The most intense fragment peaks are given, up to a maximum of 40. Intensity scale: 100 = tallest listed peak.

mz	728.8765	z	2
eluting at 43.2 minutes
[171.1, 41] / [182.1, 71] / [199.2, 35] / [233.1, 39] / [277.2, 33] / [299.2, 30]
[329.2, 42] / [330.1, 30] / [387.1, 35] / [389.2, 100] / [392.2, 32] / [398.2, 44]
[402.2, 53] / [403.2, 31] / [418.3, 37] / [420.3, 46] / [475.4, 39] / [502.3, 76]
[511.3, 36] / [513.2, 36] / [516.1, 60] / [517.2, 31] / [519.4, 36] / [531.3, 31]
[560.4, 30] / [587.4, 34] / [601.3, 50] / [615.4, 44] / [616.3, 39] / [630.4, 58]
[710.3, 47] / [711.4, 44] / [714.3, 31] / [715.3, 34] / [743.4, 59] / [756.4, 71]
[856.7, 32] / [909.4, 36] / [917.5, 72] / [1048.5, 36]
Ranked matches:
  AGLPYQLIGGTGFY | 90%
Calculated mass: 1455.7398 Da
Error: -0.9 ppm
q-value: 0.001
Precursor neutral mass: 1455.738 Da
Specificity: one end was not made by the enzyme
Matched peaks:
[171.1, 41] [?] / [182.1, 71] [y1] / [199.2, 35] [?] / [233.1, 39] [?] / [277.2, 33] [?] / [299.2, 30] [?]
[329.2, 42] [y2] / [330.1, 30] [?] / [387.1, 35] [?] / [389.2, 100] [?] / [392.2, 32] [?] / [398.2, 44] [?]
[402.2, 53] [?] / [403.2, 31] [?] / [418.3, 37] [?] / [420.3, 46] [?] / [475.4, 39] [?] / [502.3, 76] [b5]
[511.3, 36] [?] / [513.2, 36] [?] / [516.1, 60] [?] / [517.2, 31] [?] / [519.4, 36] [?] / [531.3, 31] [?]
[560.4, 30] [?] / [587.4, 34] [?] / [601.3, 50] [y6] / [615.4, 44] [?] / [616.3, 39] [?] / [630.4, 58] [b6]
[710.3, 47] [?] / [711.4, 44] [?] / [714.3, 31] [y7] / [715.3, 34] [?] / [743.4, 59] [b7] / [756.4, 71] [?]
[856.7, 32] [?] / [909.4, 36] [?] / [917.5, 72] [?] / [1048.5, 36] [?]

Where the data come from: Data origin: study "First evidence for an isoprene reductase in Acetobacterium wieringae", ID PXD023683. The protein sample was treated with trypsin for digestion. Instrument used: Orbitrap Fusion Lumos. Fragmentation used: HCD. MS2 resolution: low (0.5 m/z tolerance).